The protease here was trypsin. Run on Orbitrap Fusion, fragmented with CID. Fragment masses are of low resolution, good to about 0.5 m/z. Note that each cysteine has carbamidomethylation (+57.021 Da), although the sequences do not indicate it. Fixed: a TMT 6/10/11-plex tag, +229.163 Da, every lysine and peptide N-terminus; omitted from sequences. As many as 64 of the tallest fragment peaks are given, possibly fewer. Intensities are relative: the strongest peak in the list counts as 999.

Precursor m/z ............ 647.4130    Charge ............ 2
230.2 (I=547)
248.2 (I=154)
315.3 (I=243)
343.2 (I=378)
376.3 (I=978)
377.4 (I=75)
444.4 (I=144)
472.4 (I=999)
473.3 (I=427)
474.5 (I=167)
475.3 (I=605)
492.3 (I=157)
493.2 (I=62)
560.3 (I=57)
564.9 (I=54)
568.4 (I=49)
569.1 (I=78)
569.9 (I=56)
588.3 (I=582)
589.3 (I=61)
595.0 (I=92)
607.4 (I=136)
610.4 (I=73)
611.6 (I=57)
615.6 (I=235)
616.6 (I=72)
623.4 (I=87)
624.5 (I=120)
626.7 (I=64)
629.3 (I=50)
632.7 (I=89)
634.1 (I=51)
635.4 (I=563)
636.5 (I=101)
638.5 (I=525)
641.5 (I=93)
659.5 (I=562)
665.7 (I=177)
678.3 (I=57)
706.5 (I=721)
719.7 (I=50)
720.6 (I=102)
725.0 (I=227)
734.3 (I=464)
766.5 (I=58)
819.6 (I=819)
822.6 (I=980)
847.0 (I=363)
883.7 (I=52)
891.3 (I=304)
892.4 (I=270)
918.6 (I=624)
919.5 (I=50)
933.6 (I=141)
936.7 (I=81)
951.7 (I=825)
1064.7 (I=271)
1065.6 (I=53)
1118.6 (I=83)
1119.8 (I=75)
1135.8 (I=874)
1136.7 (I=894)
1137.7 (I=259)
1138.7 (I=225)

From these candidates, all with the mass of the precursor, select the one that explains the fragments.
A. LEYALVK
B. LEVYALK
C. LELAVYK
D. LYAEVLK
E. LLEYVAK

Select A (LEYALVK).

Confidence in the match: confident
Marked peaks:
315.3 a1
343.2 b1
376.3 y1
377.4 y1+i
444.4 a2
472.4 b2
473.3 b2+i
475.3 y2
588.3 y3
589.3 y3+i
607.4 a3
635.4 b3
636.5 b3+i
638.5 precursor-H2O^2
659.5 y4
706.5 b4
819.6 b5
822.6 y5
918.6 b6
919.5 b6+i
933.6 y6-H2O
951.7 y6